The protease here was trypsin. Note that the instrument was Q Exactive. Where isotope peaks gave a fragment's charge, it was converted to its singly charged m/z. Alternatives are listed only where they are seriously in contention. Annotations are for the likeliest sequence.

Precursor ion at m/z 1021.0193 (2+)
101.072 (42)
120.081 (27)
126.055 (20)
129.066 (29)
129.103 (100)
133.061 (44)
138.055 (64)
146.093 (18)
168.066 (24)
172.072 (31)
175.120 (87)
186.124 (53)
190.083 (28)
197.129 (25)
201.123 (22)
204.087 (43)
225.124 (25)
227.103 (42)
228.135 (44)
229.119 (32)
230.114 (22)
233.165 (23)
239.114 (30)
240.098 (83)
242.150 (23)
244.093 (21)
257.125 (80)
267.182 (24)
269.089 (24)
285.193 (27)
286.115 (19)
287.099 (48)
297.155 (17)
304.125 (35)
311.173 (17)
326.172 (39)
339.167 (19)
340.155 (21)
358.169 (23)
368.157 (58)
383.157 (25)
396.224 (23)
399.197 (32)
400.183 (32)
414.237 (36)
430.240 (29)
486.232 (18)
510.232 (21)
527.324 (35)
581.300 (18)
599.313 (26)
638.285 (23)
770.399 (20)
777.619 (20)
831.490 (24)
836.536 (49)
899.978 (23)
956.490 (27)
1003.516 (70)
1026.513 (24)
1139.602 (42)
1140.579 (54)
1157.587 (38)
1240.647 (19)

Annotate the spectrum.
101.072 is Q immonium, 133.061 is y1, 172.072 is y2-18, 186.124 is b2, 190.083 is y2, 267.182 is b3-18, 285.193 is b3, 286.115 is y3-18, 287.099 is y3-17, 304.125 is y3, 396.224 is b4-18, 399.197 is y4-18, 400.183 is y4-17, 414.237 is b4, 486.232 is internal TQQQ, 527.324 is b5, 770.399 is b7, 1026.513 is b9, 1139.602 is b10, 1240.647 is b11

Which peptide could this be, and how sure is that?
1) GKVEIDQQQLTQQQLNGN (very strong)

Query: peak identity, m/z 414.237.
The identity of the m/z 414.237 peak is b4: the first 4 residues (GKVE), charge 1+.